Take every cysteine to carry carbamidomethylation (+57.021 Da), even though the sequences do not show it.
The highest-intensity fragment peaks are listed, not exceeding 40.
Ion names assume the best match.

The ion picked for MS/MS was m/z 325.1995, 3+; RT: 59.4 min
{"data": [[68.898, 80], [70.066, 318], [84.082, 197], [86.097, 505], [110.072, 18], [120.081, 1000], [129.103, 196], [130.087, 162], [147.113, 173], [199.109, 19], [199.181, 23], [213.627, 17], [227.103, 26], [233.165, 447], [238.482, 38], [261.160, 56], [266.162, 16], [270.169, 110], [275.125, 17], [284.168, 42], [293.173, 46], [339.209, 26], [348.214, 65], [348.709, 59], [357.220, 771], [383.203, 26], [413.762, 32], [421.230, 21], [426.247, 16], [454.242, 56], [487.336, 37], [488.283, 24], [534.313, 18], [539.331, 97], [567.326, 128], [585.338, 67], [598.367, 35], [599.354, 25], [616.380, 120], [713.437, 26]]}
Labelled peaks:
147.11 → y1 +K
487.34 → y4 +RAL
616.38 → y5 +E
713.44 → y6 +P
357.22 → y6++
238.48 → y6+++
413.76 → y7++ +L
261.16 → b2 +FL
129.10 → y1-H2O
130.09 → y1-NH3
598.37 → y5-H2O
599.35 → y5-NH3
348.21 → y6-H2O++
348.71 → y6-NH3++
233.17 → a2
199.11 → int. PE-CO
227.10 → int. PE
383.20 → int. PER
454.24 → int. PERA
567.33 → int. PERAL
70.07 → P immonium
84.08 → K-NH3 immonium
86.10 → L/I immonium
120.08 → F immonium
Assignment: FLPERALK
Chance of being right: 0.99
Mods: none
Molecular formula: C46H76N12O11
Calculated mass: 972.5757 Da
Precursor mass error: +1.0 ppm
Bond coverage: 5 of 7
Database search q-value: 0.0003
Protein: Isoform 2 of 17-beta-hydroxysteroid dehydrogenase 13 (Hsd17b13, Q8VCR2-2)
Residues: 272-279
Protein's organism: Mus musculus
Neutral mass: 972.577 Da

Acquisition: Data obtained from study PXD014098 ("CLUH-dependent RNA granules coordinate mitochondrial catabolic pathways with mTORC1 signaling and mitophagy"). Origin (species): Mus musculus. Sample conditions: material: primary hepatocytes; genotype: liver-specific Cluh knockout. Protease for the digest: trypsin. Measured on Q Exactive (HCD).